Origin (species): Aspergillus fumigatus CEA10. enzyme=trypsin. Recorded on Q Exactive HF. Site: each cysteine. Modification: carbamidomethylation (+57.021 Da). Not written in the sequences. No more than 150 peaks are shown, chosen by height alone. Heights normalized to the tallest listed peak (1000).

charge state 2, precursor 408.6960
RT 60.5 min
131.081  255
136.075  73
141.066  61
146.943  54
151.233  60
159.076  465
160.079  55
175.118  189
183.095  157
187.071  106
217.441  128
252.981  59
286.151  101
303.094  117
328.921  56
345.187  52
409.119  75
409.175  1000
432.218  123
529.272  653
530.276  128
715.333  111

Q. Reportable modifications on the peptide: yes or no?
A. No, nothing to report.

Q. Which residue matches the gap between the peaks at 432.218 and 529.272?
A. The observed gap, 97.054, agrees with the residue mass of proline (P), 97.053.

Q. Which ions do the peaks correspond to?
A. 131.081 -> a2 | 141.066 -> b2-18 | 159.076 -> b2 | 160.079 -> b2 M+1 | 175.118 -> y1 | 187.071 -> int(GE) | 286.151 -> y2-17 | 432.218 -> y3 | 529.272 -> y4 | 530.276 -> y4 M+1 | 715.333 -> y6

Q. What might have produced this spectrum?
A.
1) TGEPEQR (secure, 99%)

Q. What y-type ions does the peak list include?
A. y1, y3, y4 and y6.